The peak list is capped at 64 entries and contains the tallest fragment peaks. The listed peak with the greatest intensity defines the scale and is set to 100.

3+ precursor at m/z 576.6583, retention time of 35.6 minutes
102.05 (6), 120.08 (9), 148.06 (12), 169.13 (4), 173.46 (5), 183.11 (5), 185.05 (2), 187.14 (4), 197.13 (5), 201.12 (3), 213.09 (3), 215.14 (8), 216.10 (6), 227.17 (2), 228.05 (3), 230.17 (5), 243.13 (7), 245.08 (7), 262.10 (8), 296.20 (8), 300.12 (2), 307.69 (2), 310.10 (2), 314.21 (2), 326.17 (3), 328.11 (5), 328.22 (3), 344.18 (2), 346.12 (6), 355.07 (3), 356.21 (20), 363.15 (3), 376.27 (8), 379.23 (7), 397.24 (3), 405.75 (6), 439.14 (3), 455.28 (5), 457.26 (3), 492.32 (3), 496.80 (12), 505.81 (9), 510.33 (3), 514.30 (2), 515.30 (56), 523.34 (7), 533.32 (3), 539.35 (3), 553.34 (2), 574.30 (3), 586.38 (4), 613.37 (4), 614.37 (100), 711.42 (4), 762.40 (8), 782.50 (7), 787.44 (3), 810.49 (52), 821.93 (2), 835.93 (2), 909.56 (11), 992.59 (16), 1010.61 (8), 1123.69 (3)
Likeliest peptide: [TMT6plex]-LGDVPVVTLLETNE, probability 0.99
Modifications: a TMT 6/10/11-plex tag on the N-terminus; Elemental formula: C74[13C]4H131N16[15N]O26; Monoisotopic mass: 1726.9556 Da; Matched intensity: 75%; Bonds covered: 10 of 13; Source protein: adenine phosphoribosyltransferase (CTHT_0058720, G0SCX6); Residues: 216-229; Protein's organism: Chaetomium thermophilum; Order not fixed by the main ion series: L1-D3, L10-E11
Ion assignments:
102.05 6 immonium E
120.08 9 ?
148.06 12 y1
169.13 4 int(VP-CO)
173.46 5 ?
183.11 5 int(VT-H2O)
185.05 2 ?
187.14 4 int(TL-CO)
197.13 5 int(VP)
201.12 3 int(VT)
213.09 3 ?
215.14 8 int(TL)
216.10 6 int(TN)
227.17 2 int(LL)
228.05 3 ?
230.17 5 tag ion
243.13 7 int(LE)
245.08 7 y2-NH3
262.10 8 y2
296.20 8 int(VPV)
300.12 2 ?
307.69 2 ?
310.10 2 ?
314.21 2 int(VTL)
326.17 3 int(LET-H2O)
328.11 5 ?
328.22 3 int(TLL)
344.18 2 int(LET)
346.12 6 y3-NH3
355.07 3 ?
356.21 20 int(LLE)
363.15 3 y3
376.27 8 ?
379.23 7 ?
397.24 3 int(PVVT)
405.75 6 ?
439.14 3 ?
455.28 5 ?
457.26 3 int(TLLE)
492.32 3 ?
496.80 12 ?
505.81 9 ?
510.33 3 int(PVVTL)
514.30 2 ?
515.30 56 b3
523.34 7 ?
533.32 3 ?
539.35 3 ?
553.34 2 ?
574.30 3 ?
586.38 4 a4
613.37 4 ?
614.37 100 b4
711.42 4 b5
762.40 8 ?
782.50 7 a6
787.44 3 ?
810.49 52 b6
821.93 2 ?
835.93 2 ?
909.56 11 b7
992.59 16 b8-H2O
1010.61 8 b8
1123.69 3 b9

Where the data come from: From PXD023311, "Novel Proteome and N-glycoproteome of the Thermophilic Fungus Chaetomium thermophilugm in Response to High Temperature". The sample was taken from Thermochaetoides thermophila. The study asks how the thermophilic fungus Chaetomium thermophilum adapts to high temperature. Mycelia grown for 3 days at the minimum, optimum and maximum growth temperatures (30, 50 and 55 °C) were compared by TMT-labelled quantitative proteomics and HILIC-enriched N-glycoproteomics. The sample: strain: CGMCC 3.17990; material: mycelium; medium: CCM medium; time: 3 days growth; temperature: 30, 50 and 55 °C mixed in one TMT set; fraction: 13. The peptides result from digestion with trypsin. Acquisition details: instrument Q Exactive Plus, fragmentation HCD.